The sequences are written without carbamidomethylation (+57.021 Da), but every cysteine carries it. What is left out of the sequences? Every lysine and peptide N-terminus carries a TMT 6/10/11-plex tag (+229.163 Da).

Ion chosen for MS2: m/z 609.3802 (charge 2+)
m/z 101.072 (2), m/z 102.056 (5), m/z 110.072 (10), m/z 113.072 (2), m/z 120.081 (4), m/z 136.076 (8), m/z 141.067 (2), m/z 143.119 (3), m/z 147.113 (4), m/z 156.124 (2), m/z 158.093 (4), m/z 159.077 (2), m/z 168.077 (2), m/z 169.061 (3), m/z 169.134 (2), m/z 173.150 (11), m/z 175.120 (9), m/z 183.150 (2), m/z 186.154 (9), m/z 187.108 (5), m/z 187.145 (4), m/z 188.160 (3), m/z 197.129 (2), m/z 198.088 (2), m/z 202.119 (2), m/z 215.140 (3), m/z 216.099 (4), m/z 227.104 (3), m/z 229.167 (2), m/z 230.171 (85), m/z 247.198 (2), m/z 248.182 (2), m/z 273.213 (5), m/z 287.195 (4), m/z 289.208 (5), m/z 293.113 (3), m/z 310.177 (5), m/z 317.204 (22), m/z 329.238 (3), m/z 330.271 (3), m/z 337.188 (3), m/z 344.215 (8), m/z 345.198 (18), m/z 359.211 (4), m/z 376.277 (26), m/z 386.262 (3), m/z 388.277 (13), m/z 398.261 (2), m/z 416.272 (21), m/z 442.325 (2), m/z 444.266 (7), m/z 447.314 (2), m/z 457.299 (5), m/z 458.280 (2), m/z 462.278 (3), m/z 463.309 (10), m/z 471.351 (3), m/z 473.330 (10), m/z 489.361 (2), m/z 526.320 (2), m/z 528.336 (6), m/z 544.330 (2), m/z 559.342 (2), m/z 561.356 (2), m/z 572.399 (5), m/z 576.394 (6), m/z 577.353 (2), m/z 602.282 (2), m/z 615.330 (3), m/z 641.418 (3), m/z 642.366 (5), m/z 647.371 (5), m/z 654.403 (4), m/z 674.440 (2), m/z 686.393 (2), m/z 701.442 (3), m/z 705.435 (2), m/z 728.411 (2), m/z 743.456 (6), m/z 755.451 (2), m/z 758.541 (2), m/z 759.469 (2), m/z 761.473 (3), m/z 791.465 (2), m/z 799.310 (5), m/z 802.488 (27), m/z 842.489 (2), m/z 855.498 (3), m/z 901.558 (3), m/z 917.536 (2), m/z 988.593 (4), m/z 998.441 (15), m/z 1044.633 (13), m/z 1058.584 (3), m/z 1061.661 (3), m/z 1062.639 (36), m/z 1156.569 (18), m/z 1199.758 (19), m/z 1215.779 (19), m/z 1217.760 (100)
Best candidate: SVPEISK (almost certain, 99%)
Modified residues: only the fixed ones
Chemical formula: C49[13C]8H98N10[15N]2O16
Calculated monoisotopic mass: 1216.7433 Da
Share of listed intensity explained: 46%
Source protein: Asparaginase (ansA, Q0KAG0)
Taxon: Cupriavidus necator
Specificity: one end was not made by the enzyme
Peaks accounted for:
102.056: Imm-E
230.171: whole tag
289.208: a(1)
317.204: b(1)
344.215: y(4)-H2O++
376.277: y(1)
388.277: a(2)
398.261: b(2)-H2O
416.272: b(2)
463.309: y(2)
576.394: y(3)
642.366: b(4)
705.435: y(4)
755.451: b(5)
802.488: y(5)
842.489: b(6)
901.558: y(6)
1217.760: precursor

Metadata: The specimen is from Cupriavidus necator H16. Cells lysed in urea or heated over a 30–100 °C gradient then lysed; tryptic digestion, TMT-10plex labelling for thermal profiling; nano-LC C18, 300 min gradient; Q Exactive positive mode, top-12 DDA HCD; MaxQuant search. Recorded for this sample: strain: H16; material: cells. Protein cleavage by trypsin. MS used: Q Exactive. Peaks come from MaxQuant's processed lists, in which most multiply charged fragments are given as 1+.